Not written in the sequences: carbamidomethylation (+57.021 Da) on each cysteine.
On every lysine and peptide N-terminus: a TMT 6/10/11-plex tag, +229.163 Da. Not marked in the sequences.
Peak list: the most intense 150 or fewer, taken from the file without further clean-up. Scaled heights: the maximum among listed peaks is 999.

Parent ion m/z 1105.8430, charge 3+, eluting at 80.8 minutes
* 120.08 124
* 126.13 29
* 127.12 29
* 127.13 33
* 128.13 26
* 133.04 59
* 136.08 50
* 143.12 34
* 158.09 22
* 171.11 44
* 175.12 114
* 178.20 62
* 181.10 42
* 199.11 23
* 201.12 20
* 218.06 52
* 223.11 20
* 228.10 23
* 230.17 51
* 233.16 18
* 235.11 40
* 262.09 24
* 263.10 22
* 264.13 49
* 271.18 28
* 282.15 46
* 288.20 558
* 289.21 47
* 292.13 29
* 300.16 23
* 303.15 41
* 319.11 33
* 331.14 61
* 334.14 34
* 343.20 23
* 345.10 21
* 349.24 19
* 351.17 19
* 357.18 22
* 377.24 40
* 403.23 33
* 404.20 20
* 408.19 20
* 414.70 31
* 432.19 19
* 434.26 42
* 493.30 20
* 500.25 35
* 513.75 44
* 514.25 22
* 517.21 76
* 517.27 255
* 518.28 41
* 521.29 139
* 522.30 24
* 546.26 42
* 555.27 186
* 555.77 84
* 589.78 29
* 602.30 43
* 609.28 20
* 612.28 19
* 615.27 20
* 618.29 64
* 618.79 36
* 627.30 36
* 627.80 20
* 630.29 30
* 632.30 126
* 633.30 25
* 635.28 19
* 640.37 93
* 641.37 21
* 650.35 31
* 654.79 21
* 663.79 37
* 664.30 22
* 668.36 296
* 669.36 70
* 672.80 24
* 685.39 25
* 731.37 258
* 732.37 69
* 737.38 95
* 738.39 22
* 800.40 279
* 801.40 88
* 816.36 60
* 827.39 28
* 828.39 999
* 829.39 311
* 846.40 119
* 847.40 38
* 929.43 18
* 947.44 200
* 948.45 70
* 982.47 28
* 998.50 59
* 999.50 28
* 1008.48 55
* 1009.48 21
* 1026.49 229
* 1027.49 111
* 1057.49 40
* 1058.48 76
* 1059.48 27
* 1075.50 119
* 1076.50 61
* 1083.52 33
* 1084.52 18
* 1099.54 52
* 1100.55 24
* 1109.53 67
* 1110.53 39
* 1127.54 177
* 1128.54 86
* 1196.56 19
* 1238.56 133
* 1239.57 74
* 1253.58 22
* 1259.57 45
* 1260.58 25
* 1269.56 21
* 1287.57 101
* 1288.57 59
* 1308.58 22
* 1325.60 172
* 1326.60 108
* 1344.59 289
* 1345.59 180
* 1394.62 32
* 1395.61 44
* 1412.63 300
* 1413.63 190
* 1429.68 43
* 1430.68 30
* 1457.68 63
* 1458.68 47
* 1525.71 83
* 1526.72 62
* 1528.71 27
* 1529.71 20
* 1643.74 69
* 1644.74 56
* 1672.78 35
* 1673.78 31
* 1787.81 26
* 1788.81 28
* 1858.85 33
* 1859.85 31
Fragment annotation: 175.12 [y1+ +R]; 288.20 [y2+ +L]; 403.23 [y3+ +D]; 517.27 [y4+ +N]; 632.30 [y5+ +D]; 731.37 [y6+ +V]; 846.40 [y7+ +D]; 947.44 [y8+ +T]; 1075.50 [y9+ +Q]; 1238.56 [y10+ +Y]; 1325.60 [y11+ +S]; 1412.63 [y12+ +S]; 1525.71 [y13+ +L]; 1672.78 [y14+ +F]; 1787.81 [y15+ +D]; 1858.85 [y16+ +A]; 377.24 [b1+ +F]; 434.26 [b2+ +G]; 521.29 [b3+ +S]; 668.36 [b4+ +F]; 828.39 [b5+ +C]; 1026.49 [b7+ +PT]; 1127.54 [b8+ +T]; 1287.57 [b9+ +C]; 1344.59 [b10+ +G]; 1457.68 [b11+ +I]; 1528.71 [b12+ +A]; 1643.74 [b13+ +D]; 158.09 [y1-NH3+]; 271.18 [y2-NH3+]; 500.25 [y4-NH3+]; 615.27 [y5-NH3+]; 414.70 [y7-H2O++]; 929.43 [y8-H2O+]; 1057.49 [y9-H2O+]; 1058.48 [y9-NH3+]; 1308.58 [y11-NH3+]; 654.79 [y11-NH3++]; 1394.62 [y12-H2O+]; 1395.61 [y12-NH3+]; 650.35 [b4-H2O+]; 1008.48 [b7-H2O+]; 1109.53 [b8-H2O+]; 1269.56 [b9-H2O+]; 349.24 [a1+]; 493.30 [a3+]; 640.37 [a4+]; 800.40 [a5+]; 998.50 [a7+]; 1099.54 [a8+]; 1259.57 [a9+]; 1429.68 [a11+]; 143.12 [int GI-CO]; 171.11 [int GI]; 181.10 [int PT-H2O]; 199.11 [int PT]; 201.12 [int LS]; 218.06 [int CG]; 235.11 [int SF]; 262.09 [int TC]; 263.10 [int DF]; 264.13 [int YQ-CO]; 282.15 [int PTT-H2O]; 292.13 [int YQ]; 300.16 [int PTT]; 319.11 [int TCG]; 331.14 [int CGI]; 334.14 [int ADF]; 345.10 [int DND]; 357.18 [int GIAD]; 432.19 [int TCGI]; 517.21 [int PTTCG]; 630.29 [int PTTCGI]; 120.08 [imm. F]; 133.04 [imm. C(cam)]; 136.08 [imm. Y]; 230.17 [tag ion]; 126.13 [tag reporter]; 127.12 [tag reporter]; 127.13 [tag reporter]; 128.13 [tag reporter]; 289.21 [y2+ isotope]; 518.28 [y4+ isotope]; 522.30 [b3+ isotope]; 633.30 [y5+ isotope]; 641.37 [a4+ isotope]; 669.36 [b4+ isotope]; 732.37 [y6+ isotope]; 801.40 [a5+ isotope]; 829.39 [b5+ isotope]; 847.40 [y7+ isotope]; 948.45 [y8+ isotope]; 999.50 [a7+ isotope]; 1009.48 [b7-H2O+ isotope]; 1027.49 [b7+ isotope]; 1059.48 [y9-NH3+ isotope]; 1076.50 [y9+ isotope]; 1100.55 [a8+ isotope]; 1110.53 [b8-H2O+ isotope]; 1128.54 [b8+ isotope]; 1239.57 [y10+ isotope]; 1260.58 [a9+ isotope]; 1288.57 [b9+ isotope]; 1326.60 [y11+ isotope]; 1345.59 [b10+ isotope]; 1413.63 [y12+ isotope]; 1430.68 [a11+ isotope]; 1458.68 [b11+ isotope]; 1526.72 [y13+ isotope]; 1529.71 [b12+ isotope]; 1644.74 [b13+ isotope]; 1673.78 [y14+ isotope]; 1788.81 [y15+ isotope]; 1859.85 [y16+ isotope]
Putative peptide: FGSFCPTTCGIADFLSSYQTDVDNDLR
Probability: 99%
Modifications: only the fixed ones | Molecular formula: C141[13C]4H216N35[15N]O49S2 | Error: +0.3 ppm | Backbone bonds with an ion: 25 of 26 | Organism: Mus musculus | Neutral mass: 3314.507 Da

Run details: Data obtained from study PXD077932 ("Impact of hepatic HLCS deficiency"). The sample under study is from Mus musculus. Sample conditions: run type: fraction series; material: liver; genotype: Hlcs floxed; time: 24 h fasted; tmt mix: eGFP-injected control and iCre-injected Hlcs liver knockout; fraction: 10. Peptides were produced with trypsin as the protease. Spectra were acquired by HCD fragmentation; the instrument was Orbitrap Fusion Lumos.